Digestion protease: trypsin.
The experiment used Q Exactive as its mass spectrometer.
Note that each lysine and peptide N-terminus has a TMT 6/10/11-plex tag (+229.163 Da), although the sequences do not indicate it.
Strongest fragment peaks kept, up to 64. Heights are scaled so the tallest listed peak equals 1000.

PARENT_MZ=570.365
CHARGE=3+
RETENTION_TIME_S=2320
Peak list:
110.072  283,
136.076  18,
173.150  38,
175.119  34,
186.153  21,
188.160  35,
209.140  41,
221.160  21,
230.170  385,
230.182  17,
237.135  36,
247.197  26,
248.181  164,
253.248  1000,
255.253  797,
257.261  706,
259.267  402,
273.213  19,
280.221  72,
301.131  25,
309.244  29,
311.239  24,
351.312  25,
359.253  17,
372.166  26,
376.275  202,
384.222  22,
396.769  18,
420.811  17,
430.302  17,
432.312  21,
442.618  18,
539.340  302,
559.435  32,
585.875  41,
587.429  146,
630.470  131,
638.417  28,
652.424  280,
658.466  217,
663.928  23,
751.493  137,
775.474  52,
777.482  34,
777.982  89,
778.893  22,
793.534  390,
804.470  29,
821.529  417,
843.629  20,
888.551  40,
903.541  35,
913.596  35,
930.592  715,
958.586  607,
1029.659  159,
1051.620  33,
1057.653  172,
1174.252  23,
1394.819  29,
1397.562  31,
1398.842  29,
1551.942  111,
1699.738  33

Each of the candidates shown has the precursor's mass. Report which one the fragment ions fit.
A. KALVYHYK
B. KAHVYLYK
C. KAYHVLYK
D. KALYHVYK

It is C, KAYHVLYK.

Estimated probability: 0.99
Annotation: 110.072 imm(H), 136.076 imm(Y), 230.170 intact tag, 359.253 y1-NH3, 372.166 AYH internal, 376.275 y1, 539.340 y2, 559.435 a1, 585.875 b6(2+), 587.429 b1, 630.470 a2, 652.424 y3, 658.466 b2, 751.493 y4, 793.534 a3, 821.529 b3, 888.551 y5, 930.592 a4, 958.586 b4, 1029.659 a5, 1051.620 y6, 1057.653 b5